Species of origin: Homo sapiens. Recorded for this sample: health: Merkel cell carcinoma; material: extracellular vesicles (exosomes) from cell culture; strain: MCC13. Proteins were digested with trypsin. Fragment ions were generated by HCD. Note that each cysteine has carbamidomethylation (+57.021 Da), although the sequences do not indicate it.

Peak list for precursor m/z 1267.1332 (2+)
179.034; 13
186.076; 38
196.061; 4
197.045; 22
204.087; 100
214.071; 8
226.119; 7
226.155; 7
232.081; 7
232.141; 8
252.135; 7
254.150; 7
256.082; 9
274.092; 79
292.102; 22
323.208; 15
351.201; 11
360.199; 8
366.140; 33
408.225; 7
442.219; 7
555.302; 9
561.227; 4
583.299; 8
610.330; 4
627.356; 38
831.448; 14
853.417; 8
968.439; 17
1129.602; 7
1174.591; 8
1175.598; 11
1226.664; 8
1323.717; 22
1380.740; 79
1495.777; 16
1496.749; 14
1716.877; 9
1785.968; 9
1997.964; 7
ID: GQPGPVGPQGYN[Deamidated]GPPGLQGFPGLQGR (fairly confident, 90%)
Mods: deamidation on N12 | Monoisotopic mass: 2532.2510 Da | Matched intensity: 35% | Bonds covered: 10 of 25 | Source protein: Collagen alpha-2(IV) chain (COL4A2, P08572) | Protein positions: 61-86 | Organism: Homo sapiens
Marked peaks: y2+ 232.141, PGP internal 252.135, GPV internal 254.150, PGPV internal 351.201, y3+ 360.199, PGPVG internal 408.225, PQGYN[Deamidated] internal 561.227, y6-NH3+ 610.330, y6+ 627.356, y8+ 831.448, y11+ 1129.602, y24++ 1174.591, y12+ 1226.664, y13+ 1323.717, y14+ 1380.740, y15+ 1495.777